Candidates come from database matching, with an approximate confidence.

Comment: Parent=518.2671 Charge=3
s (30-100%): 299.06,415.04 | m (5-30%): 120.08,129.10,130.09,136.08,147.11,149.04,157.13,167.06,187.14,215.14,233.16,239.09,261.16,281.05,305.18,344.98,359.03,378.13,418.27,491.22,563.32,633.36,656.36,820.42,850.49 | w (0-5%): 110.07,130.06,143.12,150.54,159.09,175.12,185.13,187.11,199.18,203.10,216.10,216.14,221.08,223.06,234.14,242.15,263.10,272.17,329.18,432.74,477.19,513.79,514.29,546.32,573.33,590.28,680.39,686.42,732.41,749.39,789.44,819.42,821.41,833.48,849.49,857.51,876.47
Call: IFDDVSSGVSQLASK [0.99]
Modified residues: none
Formula: C67H109N17O25
Precursor mass error: +0.9 ppm
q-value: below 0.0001
Marked peaks: imm. F at 120.08, y1-H2O+ at 129.10, y1-NH3+ at 130.09, y1+ at 147.11, y2-H2O+ at 216.14, a2+ at 233.16, y2+ at 234.14, b2+ at 261.16, y3+ at 305.18, internal SQL at 329.18, internal FDD at 378.13, y4+ at 418.27, internal FDDV at 477.19, b4+ at 491.22, y5+ at 546.32, b5+ at 590.28, y6+ at 633.36, y7+ at 732.41, y8+ at 789.44, y9+ at 876.47

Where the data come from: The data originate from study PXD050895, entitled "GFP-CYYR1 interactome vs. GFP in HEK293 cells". Taxon: Homo sapiens. Conditions of this sample: strain: HEK293; material: cell lysate; extract: GFP-Trap affinity pull-down. The sample was digested using trypsin. The instrument in this experiment was Q Exactive HF-X; ions were fragmented by HCD.